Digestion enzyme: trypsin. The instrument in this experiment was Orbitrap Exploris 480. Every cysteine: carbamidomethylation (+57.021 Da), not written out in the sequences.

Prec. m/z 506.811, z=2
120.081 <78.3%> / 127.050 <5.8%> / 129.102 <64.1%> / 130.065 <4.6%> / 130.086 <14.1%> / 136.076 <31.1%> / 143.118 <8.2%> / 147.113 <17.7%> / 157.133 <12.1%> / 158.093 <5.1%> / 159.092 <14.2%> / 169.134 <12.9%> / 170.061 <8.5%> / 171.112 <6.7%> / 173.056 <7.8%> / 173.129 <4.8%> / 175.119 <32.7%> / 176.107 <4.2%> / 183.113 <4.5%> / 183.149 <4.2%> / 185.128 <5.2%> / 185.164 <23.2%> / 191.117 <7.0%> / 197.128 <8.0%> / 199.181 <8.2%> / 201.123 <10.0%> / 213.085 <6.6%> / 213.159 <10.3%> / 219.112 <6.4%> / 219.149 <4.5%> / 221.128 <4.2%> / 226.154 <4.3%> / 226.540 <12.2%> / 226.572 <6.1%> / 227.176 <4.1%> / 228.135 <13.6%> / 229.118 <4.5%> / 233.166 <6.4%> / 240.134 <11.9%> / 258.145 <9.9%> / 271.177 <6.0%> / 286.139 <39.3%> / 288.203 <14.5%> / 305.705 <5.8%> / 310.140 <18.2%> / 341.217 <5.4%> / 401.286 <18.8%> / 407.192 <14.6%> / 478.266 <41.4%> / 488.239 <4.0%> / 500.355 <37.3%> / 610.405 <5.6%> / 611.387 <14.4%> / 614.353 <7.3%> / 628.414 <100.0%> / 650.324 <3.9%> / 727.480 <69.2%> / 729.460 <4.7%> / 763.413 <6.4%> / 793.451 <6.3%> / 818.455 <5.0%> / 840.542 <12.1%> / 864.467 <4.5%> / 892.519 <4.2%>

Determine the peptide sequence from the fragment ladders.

The precursor appears at m/z 506.811 with charge 2+; its neutral mass is 1011.607 Da.

The y-ion series, read from the C-terminus, with a start of 19.018 (water plus a proton):
y1 175.119: +156.101 = R
y2 288.203: +113.084 = L/I
y3 401.286: +113.083 = L/I
y4 500.355: +99.069 = V
y5 628.414: +128.059 = Q
y6 727.480: +99.066 = V
Final y -> MH+: 285.13 = a mass that would fit E + R, or V + W

b ladder, read from the N-terminal end, beginning with a proton (1.007):
b2 173.056: +172.049 = a mass that would fit D + G
b3 286.139: +113.083 = L/I

That gives (172.049 Da)LVQVLLR; these steps do not settle the rest. L stands for leucine or isoleucine, which have the same mass.

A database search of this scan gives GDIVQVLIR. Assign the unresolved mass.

GD accounts for the 172.049 gap (calc. 172.048).
Its calculated mass is 1011.608 Da, and the precursor gives 1011.607.

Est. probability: 99%
Ion assignments:
158.09  y1-17
173.06  b2
175.12  y1
258.15  a3
271.18  y2-17
286.14  b3
288.20  y2
341.22  IVQ internal
401.29  y3
500.36  y4
611.39  y5-17
628.41  y5
727.48  y6